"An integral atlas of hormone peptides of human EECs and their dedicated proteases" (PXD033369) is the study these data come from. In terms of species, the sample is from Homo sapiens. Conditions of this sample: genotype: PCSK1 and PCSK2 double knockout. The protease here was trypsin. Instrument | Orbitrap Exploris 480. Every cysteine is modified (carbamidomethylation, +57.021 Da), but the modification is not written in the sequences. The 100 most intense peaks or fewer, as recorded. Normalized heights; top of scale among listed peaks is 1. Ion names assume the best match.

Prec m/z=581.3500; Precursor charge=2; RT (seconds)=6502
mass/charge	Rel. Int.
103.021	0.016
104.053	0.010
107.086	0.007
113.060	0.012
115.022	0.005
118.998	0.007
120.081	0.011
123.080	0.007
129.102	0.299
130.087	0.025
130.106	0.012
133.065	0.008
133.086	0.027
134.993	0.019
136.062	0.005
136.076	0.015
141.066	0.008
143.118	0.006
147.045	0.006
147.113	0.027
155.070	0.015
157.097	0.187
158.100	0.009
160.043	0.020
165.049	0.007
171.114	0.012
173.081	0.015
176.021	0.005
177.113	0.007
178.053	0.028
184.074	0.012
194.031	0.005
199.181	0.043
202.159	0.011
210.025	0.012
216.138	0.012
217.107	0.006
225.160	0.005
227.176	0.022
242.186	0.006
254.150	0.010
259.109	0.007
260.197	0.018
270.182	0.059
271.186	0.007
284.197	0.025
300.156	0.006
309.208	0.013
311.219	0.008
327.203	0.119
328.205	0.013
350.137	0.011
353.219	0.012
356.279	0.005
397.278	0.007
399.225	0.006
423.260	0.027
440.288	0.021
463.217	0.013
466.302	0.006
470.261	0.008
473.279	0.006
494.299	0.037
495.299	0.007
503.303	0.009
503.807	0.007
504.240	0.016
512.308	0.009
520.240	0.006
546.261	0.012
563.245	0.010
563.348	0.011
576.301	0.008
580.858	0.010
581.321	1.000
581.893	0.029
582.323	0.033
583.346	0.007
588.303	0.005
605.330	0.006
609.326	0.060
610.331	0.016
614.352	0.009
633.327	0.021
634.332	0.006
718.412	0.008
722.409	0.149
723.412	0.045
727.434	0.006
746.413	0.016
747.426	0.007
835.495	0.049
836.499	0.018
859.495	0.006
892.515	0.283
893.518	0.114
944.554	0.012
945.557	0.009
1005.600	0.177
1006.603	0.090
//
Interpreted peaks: 147.113 y1 +K, 260.197 y2 +L, 423.260 y3 +Y, 494.299 y4 +A, 609.326 y5 +D, 722.409 y6 +L, 835.495 y7 +L, 892.515 y8 +G, 1005.600 y9 +L, 503.303 y9^2+, 157.097 b1 +(+43.01)-I, 270.182 b2 +L, 327.203 b3 +G, 440.288 b4 +L, 130.087 y1-17, 129.102 a1, 242.186 a2, 143.118 int LG-28, 171.114 int LG, 199.181 int LL-28, 227.176 int LL, 284.197 int LGL, 300.156 int LDA, 350.137 int DAY, 399.225 int GLLD, 463.217 int LDAY, 136.076 Imm-Y, 130.106 a1 13C, 158.100 b1 13C, 271.186 b2 13C, 328.205 b3 13C, 495.299 y4 13C, 503.807 y9^2+ 13C, 610.331 y5 13C, 723.412 y6 13C, 836.499 y7 13C, 893.518 y8 13C, 1006.603 y9 13C
Likeliest peptide: (+43.01)-ILGLLDAYLK 90%
Chemical formula: C55H92N12O15 | Matched intensity: 55% | Backbone bonds with an ion: 9 of 9 | Protein: Elongation factor 1-gamma (EEF1G, P26641) | Protein positions: 138-147 | Organism: Homo sapiens | Observed mass: 1160.685 Da | Order not fixed by the main ion series: none